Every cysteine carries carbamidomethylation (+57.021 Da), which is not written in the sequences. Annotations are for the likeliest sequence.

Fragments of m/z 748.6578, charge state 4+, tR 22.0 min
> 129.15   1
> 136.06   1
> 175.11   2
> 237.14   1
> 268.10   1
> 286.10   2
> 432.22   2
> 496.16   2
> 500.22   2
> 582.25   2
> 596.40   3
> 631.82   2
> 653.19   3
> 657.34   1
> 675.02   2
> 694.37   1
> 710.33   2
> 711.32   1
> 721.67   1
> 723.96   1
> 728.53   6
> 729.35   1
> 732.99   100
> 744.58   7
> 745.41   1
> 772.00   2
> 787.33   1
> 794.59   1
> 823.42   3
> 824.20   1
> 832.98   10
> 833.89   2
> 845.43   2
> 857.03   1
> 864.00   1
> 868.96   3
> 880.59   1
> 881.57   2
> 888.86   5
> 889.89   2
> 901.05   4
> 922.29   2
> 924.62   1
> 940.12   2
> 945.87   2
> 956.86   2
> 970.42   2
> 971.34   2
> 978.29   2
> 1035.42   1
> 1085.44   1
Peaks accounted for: y1+ +R at 175.11 | y7+ at 823.42 | y16++ at 901.05 | y17+++ +R at 653.19 | y26+++ at 945.87 | b11++ at 596.40 | b16+++ at 582.25 | b23+++ at 832.98
Match: RAPNAIALLDRPVVTRPEAQVIDM[Oxidation]SSR 99%
Theoretical neutral mass: 2990.6084 Da
Bonds covered: 7 of 26
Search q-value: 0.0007

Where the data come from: Species listed for the study: Drosophila melanogaster and Homo sapiens. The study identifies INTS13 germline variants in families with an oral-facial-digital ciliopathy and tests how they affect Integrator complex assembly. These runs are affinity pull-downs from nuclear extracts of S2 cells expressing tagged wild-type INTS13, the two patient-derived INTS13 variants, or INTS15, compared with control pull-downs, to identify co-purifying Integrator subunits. Proteins were subjected to digestion with trypsin. Acquired on Orbitrap Fusion. Fragment masses are of low resolution, good to about 0.5 m/z.